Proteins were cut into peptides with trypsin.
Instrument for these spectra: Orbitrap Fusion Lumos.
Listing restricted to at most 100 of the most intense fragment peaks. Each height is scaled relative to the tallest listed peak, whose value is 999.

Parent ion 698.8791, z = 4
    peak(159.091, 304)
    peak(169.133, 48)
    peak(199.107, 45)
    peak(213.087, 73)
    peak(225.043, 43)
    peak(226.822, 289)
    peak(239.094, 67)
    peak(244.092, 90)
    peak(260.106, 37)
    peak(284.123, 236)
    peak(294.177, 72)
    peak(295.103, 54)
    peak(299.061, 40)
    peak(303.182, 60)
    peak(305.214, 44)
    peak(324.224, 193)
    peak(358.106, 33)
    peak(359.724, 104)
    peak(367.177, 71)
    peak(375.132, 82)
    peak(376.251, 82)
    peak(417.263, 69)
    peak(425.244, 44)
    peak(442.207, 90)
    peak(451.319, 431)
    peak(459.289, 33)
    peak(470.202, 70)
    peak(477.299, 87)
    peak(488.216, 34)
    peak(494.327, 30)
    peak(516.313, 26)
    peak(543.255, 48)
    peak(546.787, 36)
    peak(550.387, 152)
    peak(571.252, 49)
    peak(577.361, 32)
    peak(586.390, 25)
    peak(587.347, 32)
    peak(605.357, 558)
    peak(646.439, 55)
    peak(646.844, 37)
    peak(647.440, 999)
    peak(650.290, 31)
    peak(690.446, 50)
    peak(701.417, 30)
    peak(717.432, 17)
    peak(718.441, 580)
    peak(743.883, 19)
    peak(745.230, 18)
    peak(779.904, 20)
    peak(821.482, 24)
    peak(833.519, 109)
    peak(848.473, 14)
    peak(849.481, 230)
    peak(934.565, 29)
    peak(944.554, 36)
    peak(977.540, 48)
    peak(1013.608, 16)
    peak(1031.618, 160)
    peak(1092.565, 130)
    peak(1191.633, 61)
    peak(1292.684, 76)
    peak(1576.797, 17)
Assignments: immonium W = 159.09, internal TP = 199.11, internal PD = 213.09, internal QD = 244.09, internal MQ = 260.11, internal PDA = 284.12, intact tag = 305.21, y3^2 = 324.22, internal MQD = 375.13, b1 = 376.25, y4^2 = 417.26, y1 = 451.32, b2-H2O = 459.29, internal PDAW = 470.20, b2 = 477.30, internal LMQD = 488.22, y6^2 = 516.31, y2 = 550.39, a3 = 577.36, b3-H2O = 587.35, b3 = 605.36, y3 = 647.44, a4 = 690.45, b4-NH3 = 701.42, b4 = 718.44, a5 = 821.48, y4 = 833.52, b5 = 849.48, y5 = 934.57, b6 = 977.54, y6-H2O = 1013.61, y6 = 1031.62, b7 = 1092.57, b8 = 1191.63, b9 = 1292.68
Likeliest peptide: (tmtpro)-ATQLMQDVTPDAWPTWPVK(tmtpro), 0.99
Theoretical neutral mass: 2791.4864 Da | Precursor error: +0.3 ppm | Share of listed intensity explained: 78% | Cleavages seen: 15 of 18 | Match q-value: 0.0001